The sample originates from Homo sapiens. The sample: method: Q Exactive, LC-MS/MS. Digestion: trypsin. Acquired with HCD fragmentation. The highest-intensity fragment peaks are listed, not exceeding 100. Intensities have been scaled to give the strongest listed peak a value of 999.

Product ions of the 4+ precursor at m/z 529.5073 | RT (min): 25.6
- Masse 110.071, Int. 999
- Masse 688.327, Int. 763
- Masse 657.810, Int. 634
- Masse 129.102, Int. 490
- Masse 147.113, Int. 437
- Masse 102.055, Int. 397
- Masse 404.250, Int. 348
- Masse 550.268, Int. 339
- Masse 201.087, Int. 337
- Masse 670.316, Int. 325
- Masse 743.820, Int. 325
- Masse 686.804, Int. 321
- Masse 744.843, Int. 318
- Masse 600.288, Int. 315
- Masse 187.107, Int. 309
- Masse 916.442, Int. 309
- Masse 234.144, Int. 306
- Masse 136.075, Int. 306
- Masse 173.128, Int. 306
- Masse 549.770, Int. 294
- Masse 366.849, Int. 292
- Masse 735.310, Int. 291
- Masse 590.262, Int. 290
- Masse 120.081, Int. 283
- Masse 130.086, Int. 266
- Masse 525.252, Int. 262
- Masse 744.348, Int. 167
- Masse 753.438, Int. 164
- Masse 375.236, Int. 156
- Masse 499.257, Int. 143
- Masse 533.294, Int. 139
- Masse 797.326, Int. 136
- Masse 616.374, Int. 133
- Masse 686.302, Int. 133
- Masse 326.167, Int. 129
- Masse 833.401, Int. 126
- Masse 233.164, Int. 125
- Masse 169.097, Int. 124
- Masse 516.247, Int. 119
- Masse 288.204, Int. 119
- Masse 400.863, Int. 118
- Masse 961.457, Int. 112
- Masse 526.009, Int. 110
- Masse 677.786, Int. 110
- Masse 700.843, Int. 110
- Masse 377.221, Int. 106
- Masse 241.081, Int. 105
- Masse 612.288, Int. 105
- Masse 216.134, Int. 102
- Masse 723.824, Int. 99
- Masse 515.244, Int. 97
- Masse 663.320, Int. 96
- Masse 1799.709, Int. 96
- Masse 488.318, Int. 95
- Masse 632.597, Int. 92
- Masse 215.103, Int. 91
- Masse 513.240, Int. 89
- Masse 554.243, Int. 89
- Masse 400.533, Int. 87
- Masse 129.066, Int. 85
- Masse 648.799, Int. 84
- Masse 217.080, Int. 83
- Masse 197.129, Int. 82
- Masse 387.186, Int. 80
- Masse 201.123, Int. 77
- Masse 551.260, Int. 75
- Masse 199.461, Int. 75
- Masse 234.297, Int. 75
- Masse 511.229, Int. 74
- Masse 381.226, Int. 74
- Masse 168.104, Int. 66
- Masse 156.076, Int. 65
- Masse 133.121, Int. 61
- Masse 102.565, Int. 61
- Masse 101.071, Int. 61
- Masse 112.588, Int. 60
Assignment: ELRDSSIDTHQYHEGLSK [99%]
Mods: none
Formula: C89H139N27O33
Precursor mass error: -1.3 ppm
Protein: Putative Polycomb group protein ASXL2 (ASXL2, Q76L83)
Protein positions: 1043-1060
Organism: Homo sapiens
Precursor neutral mass: 2114.000 Da
Order not fixed by the main ion series: E1-S6, Y12-H13
Peak identities: Q immonium (101.071); a(1) (102.055); H immonium (110.071); y(1)-H2O (129.102); y(1)-NH3 (130.086); Y immonium (136.075); y(1) (147.113); internal SI-CO (173.128); internal SI (201.123); y(2)-H2O (216.134); internal DT (217.080); y(2) (234.144); y(9)(3+) (366.849); b(3)-H2O (381.226); internal EGLS (387.186); y(10)(3+) (400.533); y(10)(3+)+i (400.863); y(4) (404.250); precursor-NH3(4+) (525.252); y(5) (533.294); y(9)(2+) (549.770); y(9)(2+)+i (550.268); b(15)(3+) (590.262); y(10)(2+) (600.288); y(11)-H2O(2+) (648.799); y(11)(2+) (657.810); b(6)-H2O (670.316); b(6) (688.327); y(7) (833.401); b(8) (916.442); y(8) (961.457)